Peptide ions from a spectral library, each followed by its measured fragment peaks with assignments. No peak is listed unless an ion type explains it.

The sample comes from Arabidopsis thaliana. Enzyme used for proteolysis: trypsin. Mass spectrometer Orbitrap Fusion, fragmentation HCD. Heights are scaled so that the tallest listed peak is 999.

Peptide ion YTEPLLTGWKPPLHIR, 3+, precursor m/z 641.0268
[732.452,999] y6
[136.075,721] Y immonium
[764.963,358] y13^2+ isotope
[764.462,336] y13^2+
[247.108,299] b2-H2O
[237.123,294] a2
[820.481,255] y14-NH3^2+
[1204.698,202] y10
[211.144,163] PL internal
[1103.648,163] y9
[860.545,150] y7
[828.981,142] y14^2+
[366.731,137] y6^2+
[265.118,129] b2
[603.354,128] y10^2+ isotope
[183.149,103] PL-CO internal
[602.848,100] y10^2+
[635.400,100] y5
[159.091,96] W immonium
[1046.630,95] y8
[175.118,91] y1
[659.393,83] y11^2+
[110.071,46] H immonium
Estimated probability: 0.99

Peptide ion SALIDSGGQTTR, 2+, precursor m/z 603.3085
[821.372,999] y8
[706.346,433] y7
[934.456,425] y9
[272.160,403] b3
[86.096,221] L/I immonium
[619.314,173] y6
[159.076,157] b2
[199.180,132] LI-CO internal
[131.081,76] a2
[1047.539,70] y10
[803.362,61] y8-H2O
[562.293,57] y5
[342.202,38] LID internal
[227.175,37] LI internal
[175.119,33] y1
[357.249,29] a4
[804.348,27] y8-NH3
[916.445,27] y9-H2O
[229.118,22] ID internal
[385.245,21] b4
[276.167,16] y2
[505.271,15] y4
[201.123,12] ID-CO internal
[688.334,11] y7-H2O
[458.727,11] y9-H2O^2+
[467.731,10] y9^2+
Estimated probability: 0.99

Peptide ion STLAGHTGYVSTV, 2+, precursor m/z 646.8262
[219.134,999] y2
[189.087,877] b2
[888.423,403] b9
[161.092,369] a2
[284.161,351] b3-H2O
[201.123,272] y2-H2O
[987.494,251] b10
[118.086,238] y1
[136.075,199] Y immonium
[171.076,195] b2-H2O
[668.343,194] b7
[725.356,171] b8
[288.154,169] y3-H2O
[567.283,165] b6
[302.172,165] b3
[110.071,148] H immonium
[306.167,137] y3
[708.350,95] y7-H2O
Estimated probability: 0.99

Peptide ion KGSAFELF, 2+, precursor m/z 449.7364
[120.081,999] F immonium
[166.086,670] y1
[86.096,598] L/I immonium
[620.306,348] b6
[84.080,173] K-NH3 immonium
[491.263,164] b5
[102.055,129] E immonium
[602.296,100] b6-H2O
[733.388,96] b7
[705.395,84] a7
[344.193,77] b4
[84.044,67] E-H2O immonium
[279.171,64] y2
[592.312,62] a6
[277.119,50] FE internal
[463.267,47] a5
[473.246,35] b5-H2O
[715.375,33] b7-H2O
[273.157,31] b3
[186.125,26] b2
[145.061,25] GS internal
[348.155,21] AFE internal
[219.113,20] AF internal
[363.168,20] GSAF internal
[316.198,19] a4
[390.202,19] y3-H2O
Estimated probability: 0.99

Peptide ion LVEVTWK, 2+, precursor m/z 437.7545
[86.096,999] L/I immonium
[185.164,709] a2
[333.192,201] y2
[159.091,157] W immonium
[662.349,134] y5
[434.239,132] y3
[213.160,131] b2
[147.112,111] y1
[229.118,102] VE internal
[260.139,88] TW-CO internal
[201.122,84] VT internal
[312.155,83] EVT-H2O internal
[330.166,79] EVT internal
[129.102,72] y1-H2O
[288.134,64] TW internal
[130.086,36] y1-NH3
[644.340,32] y5-H2O
[316.165,31] y2-NH3
[84.080,30] K-NH3 immonium
[102.055,28] E immonium
[173.128,28] VT-CO internal
[211.106,24] VE-H2O internal
Estimated probability: 0.99